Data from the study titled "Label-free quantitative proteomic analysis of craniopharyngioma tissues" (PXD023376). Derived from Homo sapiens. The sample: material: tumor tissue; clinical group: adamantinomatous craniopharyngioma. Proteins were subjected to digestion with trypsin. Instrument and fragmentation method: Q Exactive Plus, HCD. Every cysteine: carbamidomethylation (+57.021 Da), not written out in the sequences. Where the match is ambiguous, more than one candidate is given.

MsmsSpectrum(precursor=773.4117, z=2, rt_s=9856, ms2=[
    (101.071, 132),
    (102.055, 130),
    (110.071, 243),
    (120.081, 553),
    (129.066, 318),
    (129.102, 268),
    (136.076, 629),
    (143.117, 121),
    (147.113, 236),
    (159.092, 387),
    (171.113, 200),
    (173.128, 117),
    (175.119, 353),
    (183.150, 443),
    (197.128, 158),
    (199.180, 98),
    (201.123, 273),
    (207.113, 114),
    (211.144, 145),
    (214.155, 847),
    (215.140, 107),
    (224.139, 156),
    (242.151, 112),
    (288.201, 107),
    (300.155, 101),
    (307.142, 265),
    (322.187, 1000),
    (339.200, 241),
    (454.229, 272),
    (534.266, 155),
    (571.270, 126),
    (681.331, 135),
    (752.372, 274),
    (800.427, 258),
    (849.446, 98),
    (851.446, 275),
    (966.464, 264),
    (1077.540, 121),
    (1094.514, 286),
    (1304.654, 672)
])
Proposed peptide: QIPLQDVAFPDFR
Conf.: 0.90
Next best: none in contention
Elemental formula: C72H108N18O20; Precursor mass error: +6.5 ppm; Matched intensity: 61%; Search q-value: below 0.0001; From protein: Slit homolog 1 protein (SLIT1, O75093); Location: 706-718; Stretches of unproven order: Q1-I2, P10-D11
What each peak is:
101.071  a(1)
120.081  F immonium
143.117  internal VA-CO
171.113  internal VA
175.119  y(1)
183.150  internal IP-CO
211.144  internal IP
214.155  a(2)
224.139  b(2)-H2O
242.151  b(2)
322.187  y(2)
339.200  b(3)
454.229  internal PLQD
534.266  y(4)
681.331  y(5)
752.372  y(6)
851.446  y(7)
966.464  y(8)
1094.514  y(9)
1304.654  y(11)